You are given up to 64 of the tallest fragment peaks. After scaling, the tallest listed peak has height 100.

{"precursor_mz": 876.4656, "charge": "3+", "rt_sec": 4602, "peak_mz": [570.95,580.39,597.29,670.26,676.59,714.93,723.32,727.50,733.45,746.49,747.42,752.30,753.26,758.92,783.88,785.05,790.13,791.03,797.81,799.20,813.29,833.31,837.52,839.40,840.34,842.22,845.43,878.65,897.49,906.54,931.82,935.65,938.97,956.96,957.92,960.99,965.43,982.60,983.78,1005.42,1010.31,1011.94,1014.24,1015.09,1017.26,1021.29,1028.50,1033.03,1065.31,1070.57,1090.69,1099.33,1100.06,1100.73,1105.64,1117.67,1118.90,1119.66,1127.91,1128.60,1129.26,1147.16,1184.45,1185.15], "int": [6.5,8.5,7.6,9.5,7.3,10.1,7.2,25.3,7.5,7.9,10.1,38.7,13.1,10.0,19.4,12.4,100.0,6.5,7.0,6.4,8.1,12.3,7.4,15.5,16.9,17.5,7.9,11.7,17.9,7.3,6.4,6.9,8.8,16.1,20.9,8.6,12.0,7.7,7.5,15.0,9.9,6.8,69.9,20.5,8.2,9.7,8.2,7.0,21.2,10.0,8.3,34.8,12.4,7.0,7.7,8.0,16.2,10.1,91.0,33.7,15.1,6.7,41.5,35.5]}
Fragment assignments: 580.39 is y(5) | 727.50 is y(6) | 897.49 is y(8) | 842.22 is y(15)++ | 906.54 is y(16)++ | 956.96 is y(17)++ | 1014.24 is y(18)++ | 1070.57 is y(19)++ | 1099.33 is y(20)++ | 1127.91 is y(21)++ | 752.30 is y(21)+++ | 1184.45 is y(22)++ | 790.13 is y(22)+++ | 1028.50 is b(10)-H2O
Candidate peptides:
- LFIGGLNTETNEKALEAVFGKYGR: 0.99
Modifications: none
Precursor error: -0.2 ppm
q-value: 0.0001
Taxon: Homo sapiens
Order taken from the database: L1-F2, T10-E16, A17-V18, G20-R24

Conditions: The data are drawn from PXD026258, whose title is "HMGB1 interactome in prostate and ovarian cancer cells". Species sampled: Homo sapiens. The sample: material: cancer cells. Proteolysis: trypsin. Spectra from LTQ Orbitrap Velos, fragmentation method CID. Fragment masses are of low resolution, good to about 0.5 m/z.